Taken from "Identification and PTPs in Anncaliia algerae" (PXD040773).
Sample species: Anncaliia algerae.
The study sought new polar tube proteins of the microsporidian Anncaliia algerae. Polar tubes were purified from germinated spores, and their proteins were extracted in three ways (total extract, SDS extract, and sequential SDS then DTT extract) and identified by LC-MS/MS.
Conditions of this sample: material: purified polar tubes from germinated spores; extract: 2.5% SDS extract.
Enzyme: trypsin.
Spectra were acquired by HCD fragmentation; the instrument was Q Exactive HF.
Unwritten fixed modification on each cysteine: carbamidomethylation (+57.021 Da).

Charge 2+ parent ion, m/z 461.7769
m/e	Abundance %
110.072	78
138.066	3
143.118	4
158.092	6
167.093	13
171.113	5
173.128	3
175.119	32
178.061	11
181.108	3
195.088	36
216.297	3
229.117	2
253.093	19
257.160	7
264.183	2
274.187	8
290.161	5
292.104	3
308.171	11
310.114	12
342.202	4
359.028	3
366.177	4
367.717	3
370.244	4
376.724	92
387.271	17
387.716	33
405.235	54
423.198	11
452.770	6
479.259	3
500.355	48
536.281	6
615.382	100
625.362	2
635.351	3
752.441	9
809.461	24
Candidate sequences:
#1 IGHDILVR (confidence 99%)
PTMs: none
Molecular formula: C41H71N13O11
Monoisotopic mass: 921.5396 Da
Precursor error: -0.4 ppm
Share of listed intensity explained: 90%
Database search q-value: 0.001
Neutral mass: 921.539 Da
Order not shown by the fragments: none
Labelled peaks: 110.07 = immonium H, 143.12 = a2+, 158.09 = y1-NH3+, 167.09 = int GH-CO, 171.11 = b2+, 175.12 = y1+, 195.09 = int GH, 229.12 = int DI, 253.09 = int HD, 257.16 = y2-NH3+, 274.19 = y2+, 290.16 = b3-H2O+, 308.17 = b3+, 310.11 = int GHD, 342.20 = int DIL, 366.18 = int HDI, 367.72 = y6-H2O++, 370.24 = y3-NH3+, 376.72 = y6++, 387.27 = y3+, 405.24 = y7++, 423.20 = b4+, 452.77 = prec-H2O++, 479.26 = int HDIL, 500.36 = y4+, 536.28 = b5+, 615.38 = y5+, 752.44 = y6+, 809.46 = y7+